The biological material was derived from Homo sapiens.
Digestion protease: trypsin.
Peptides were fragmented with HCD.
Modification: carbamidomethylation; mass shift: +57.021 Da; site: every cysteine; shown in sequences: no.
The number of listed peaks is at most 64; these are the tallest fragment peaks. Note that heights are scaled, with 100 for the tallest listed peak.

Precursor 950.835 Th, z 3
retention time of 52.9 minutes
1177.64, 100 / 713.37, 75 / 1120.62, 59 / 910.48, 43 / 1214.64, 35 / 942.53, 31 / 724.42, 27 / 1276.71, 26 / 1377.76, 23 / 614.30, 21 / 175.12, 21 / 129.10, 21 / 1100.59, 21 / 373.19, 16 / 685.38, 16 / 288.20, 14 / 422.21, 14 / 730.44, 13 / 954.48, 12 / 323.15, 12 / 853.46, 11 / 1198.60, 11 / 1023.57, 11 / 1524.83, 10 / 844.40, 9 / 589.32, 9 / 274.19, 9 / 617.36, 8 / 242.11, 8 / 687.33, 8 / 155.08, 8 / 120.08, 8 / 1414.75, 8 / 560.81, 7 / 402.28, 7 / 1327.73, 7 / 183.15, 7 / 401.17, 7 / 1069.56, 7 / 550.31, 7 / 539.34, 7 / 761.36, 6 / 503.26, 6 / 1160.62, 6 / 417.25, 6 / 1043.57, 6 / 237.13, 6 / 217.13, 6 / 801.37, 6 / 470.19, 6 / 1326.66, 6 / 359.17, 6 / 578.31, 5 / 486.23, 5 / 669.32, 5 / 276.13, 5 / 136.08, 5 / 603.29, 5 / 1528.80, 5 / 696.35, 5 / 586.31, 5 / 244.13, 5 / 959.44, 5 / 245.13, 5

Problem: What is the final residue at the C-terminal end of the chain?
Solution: Residue: arginine (R).

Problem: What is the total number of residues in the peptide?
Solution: The peptide is 27 residues long.

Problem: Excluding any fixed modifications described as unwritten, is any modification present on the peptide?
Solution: No modification to report.

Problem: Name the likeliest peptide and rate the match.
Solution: YKGQHVPGSPFQFTVGPLGEGGAHKVR
P(correct): 98%

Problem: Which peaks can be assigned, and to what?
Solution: 175.12: y1+, 274.19: y2+, 402.28: y3+, 539.34: y4+, 724.42: y7+, 853.46: y8+, 910.48: y9+, 1023.57: y10+, 1120.62: y11+, 560.81: y11++, 1177.64: y12+, 589.32: y12++, 1276.71: y13+, 1377.76: y14+, 1524.83: y15+, 1069.56: y21++, 614.30: b5+, 713.37: b6+, 954.48: b9+, 1198.60: b11+, 1326.66: b12+, 1160.62: y12-NH3+, 696.35: b6-NH3+, 586.31: a5+, 685.38: a6+, 155.08: PG internal, 217.13: PF-CO internal, 237.13: HV internal, 242.11: PGS internal, 245.13: PF internal, 276.13: FQ internal, 323.15: GQH internal, 373.19: PFQ internal, 422.21: GQHV internal, 486.23: PGSPF internal, 120.08: immonium F, 136.08: immonium Y

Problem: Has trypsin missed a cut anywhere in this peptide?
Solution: Cleavage did not occur after K2 and K25; the total is 2.